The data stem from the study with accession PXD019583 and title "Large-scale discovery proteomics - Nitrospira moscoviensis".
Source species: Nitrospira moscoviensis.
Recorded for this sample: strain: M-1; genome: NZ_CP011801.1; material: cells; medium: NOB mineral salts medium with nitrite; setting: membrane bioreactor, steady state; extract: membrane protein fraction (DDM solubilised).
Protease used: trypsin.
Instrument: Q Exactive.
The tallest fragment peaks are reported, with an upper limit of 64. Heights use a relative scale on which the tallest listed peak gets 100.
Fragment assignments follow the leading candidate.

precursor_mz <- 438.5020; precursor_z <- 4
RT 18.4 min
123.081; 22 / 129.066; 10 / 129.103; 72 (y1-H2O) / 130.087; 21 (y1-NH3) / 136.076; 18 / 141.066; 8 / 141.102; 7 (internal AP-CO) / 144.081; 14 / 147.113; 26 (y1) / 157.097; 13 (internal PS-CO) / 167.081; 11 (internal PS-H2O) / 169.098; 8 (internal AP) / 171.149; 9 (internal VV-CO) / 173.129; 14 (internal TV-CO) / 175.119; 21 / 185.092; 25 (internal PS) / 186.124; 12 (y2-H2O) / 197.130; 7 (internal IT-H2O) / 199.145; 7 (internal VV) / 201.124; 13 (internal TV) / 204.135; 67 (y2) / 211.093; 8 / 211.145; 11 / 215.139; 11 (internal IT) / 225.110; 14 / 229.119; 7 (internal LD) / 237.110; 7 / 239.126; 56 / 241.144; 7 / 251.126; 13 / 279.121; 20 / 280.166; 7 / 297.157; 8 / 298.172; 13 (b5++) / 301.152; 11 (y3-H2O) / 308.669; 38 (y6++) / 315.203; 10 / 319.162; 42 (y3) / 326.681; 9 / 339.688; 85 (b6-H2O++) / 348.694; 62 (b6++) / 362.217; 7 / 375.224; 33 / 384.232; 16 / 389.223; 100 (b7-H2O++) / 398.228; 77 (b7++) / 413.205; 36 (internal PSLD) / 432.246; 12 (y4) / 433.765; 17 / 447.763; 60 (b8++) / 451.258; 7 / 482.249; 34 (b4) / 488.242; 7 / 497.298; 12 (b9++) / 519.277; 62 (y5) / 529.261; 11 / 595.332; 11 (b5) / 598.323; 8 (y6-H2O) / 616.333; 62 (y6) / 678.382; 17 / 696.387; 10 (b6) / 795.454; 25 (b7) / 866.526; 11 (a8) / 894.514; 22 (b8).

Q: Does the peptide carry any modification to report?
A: No, none to report.

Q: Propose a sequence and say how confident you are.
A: RTSHITVVVAAPSLDGK [99%]

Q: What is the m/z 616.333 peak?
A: The signal at m/z 616.333 is annotated y6: the last 6 residues (PSLDGK), charge 1+.

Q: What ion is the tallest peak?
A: The peak at m/z 389.223 is the ion b7-H2O++, which here means the first 7 residues (RTSHITV), charge 2+ after loss of water.

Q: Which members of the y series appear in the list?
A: y1, y2, y3, y4, y5 and y6.

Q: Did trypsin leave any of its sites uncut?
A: Missed cleavages: 1; C-terminal to R1.